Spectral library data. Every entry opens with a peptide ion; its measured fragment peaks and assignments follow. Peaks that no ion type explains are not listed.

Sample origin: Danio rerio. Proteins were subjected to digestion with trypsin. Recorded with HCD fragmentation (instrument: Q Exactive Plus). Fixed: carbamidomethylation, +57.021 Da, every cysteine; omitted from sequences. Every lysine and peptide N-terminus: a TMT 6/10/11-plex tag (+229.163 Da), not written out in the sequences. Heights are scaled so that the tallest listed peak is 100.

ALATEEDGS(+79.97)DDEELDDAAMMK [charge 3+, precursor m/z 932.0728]
102.055 10 imm(E)
230.169 34 whole tag
259.091 10 int(EE)
301.206 19 b1
344.145 10 int(LDD)
376.274 99 y1
414.290 18 b2
485.327 29 b3
507.315 100 y2
586.375 21 b4
638.354 80 y3
709.391 65 y4
715.416 34 b5
780.427 23 y5
844.458 39 b6
895.454 20 y6
959.485 34 b7
1010.481 33 y7
1123.565 13 y8
1200.560 10 b10-H3PO4
1444.620 9 b12-H3PO4
Confidence: firm

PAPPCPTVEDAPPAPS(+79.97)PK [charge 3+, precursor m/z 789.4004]
195.113 9 int(PP)
230.170 30 whole tag
266.150 28 int(APP)
369.193 16 y4^2+
376.275 26 y1
398.260 53 b2
452.776 77 y7-H3PO4^2+
473.328 71 y2
501.764 100 y7^2+
542.246 15 int(PTVED)
639.402 38 y4-H3PO4
737.379 16 y4
752.394 76 b5
807.491 21 y6-H3PO4
904.545 34 y7-H3PO4
932.484 10 b7-H2O
950.496 12 b7
1002.519 17 y7
1293.634 25 b10
1364.671 25 b11
Confidence: firm